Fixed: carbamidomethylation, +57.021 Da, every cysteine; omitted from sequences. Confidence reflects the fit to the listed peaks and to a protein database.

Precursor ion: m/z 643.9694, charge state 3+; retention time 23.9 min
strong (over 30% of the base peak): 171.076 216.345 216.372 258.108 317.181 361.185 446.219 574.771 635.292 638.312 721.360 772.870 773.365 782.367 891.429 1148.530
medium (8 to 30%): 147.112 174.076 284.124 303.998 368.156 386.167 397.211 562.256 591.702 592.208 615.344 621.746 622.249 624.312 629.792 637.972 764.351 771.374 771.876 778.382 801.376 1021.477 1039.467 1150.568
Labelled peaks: 147.112 [y1], 171.076 [internal GP(ox)], 258.108 [b3], 284.124 [internal GPE], 317.181 [y3], 361.185 [y7(2+)], 368.156 [b5-18], 386.167 [b5], 446.219 [y9(2+)], 574.771 [y12(2+)], 624.312 [y6], 721.360 [y7], 764.351 [b9-18], 772.870 [y16(2+)], 773.365 [y16(2+) M+1], 778.382 [y8], 782.367 [b9], 801.376 [y17(2+)], 891.429 [y9], 1039.467 [b12], 1148.530 [y12]
Leading candidate: SGP(ox)AGPEGLP(ox)GSP(ox)GPP(ox)GHP(ox)GK (0.70)
Precursor neutral mass: 1928.886 Da

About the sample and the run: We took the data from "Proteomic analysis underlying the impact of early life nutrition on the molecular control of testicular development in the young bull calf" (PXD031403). The sample was sourced from Bos taurus. Conditions of this sample: material: testes parenchyma. The enzyme used for digestion was trypsin. Spectra were recorded on Q Exactive using HCD fragmentation.